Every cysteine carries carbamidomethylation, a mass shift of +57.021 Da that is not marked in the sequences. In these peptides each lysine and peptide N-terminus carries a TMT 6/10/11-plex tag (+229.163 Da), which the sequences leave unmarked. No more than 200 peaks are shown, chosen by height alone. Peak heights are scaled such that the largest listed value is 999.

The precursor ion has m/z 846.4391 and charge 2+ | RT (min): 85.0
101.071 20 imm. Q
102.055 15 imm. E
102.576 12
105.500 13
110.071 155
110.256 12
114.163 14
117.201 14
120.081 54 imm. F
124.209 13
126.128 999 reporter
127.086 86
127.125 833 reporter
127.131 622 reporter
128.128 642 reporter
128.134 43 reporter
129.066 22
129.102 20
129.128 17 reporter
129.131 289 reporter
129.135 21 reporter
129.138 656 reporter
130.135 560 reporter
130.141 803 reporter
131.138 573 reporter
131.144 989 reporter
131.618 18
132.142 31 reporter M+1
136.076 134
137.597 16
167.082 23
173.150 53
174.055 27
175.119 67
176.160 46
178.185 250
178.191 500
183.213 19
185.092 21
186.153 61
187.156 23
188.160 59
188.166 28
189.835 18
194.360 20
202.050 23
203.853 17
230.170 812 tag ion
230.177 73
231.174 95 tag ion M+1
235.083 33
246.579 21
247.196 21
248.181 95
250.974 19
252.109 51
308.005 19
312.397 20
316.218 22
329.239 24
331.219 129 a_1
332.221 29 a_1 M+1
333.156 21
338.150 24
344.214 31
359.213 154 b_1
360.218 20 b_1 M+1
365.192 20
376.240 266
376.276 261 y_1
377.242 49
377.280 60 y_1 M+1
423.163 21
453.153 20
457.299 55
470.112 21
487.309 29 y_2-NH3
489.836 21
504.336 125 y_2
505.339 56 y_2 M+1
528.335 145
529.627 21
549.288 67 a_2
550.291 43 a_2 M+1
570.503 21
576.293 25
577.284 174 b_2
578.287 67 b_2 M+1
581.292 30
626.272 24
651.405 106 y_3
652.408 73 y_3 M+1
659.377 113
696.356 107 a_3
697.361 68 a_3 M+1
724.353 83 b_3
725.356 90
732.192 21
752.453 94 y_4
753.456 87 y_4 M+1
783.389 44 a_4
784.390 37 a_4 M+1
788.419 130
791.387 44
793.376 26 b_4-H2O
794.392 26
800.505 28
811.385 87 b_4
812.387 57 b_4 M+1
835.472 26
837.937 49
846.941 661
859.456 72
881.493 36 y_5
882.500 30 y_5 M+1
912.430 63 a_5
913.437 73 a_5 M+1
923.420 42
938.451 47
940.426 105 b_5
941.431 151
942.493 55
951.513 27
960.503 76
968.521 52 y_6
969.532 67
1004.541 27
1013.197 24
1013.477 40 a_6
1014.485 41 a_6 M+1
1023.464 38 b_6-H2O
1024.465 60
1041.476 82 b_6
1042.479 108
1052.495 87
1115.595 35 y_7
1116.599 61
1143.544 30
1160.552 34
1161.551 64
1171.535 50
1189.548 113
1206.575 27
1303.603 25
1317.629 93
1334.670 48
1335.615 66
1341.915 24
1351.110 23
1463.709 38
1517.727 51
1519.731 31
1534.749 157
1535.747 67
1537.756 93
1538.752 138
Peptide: EW(+31.99)FSETFQK
Match probability: 90%
Other possibilities: none found
Modified residues: dioxidation on W2
Calculated monoisotopic mass: 1690.8608 Da
Precursor error: +1.7 ppm
Share of listed intensity explained: 63%
Neutral mass: 1690.864 Da

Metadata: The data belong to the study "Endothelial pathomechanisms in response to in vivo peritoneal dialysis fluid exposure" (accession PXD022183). Taxonomy: Homo sapiens. Micro-dissected arteriolar rings lysed in urea/thiourea/CHAPS buffer, FASP tryptic digestion, TMT 10-plex labelling, pooled, high-pH reverse-phase offline fractionation, low-pH nano-LC-MS/MS with data-dependent top-15 HCD on Orbitrap. The enzyme used for digestion was trypsin. Fragmentation: HCD; instrument: Q Exactive.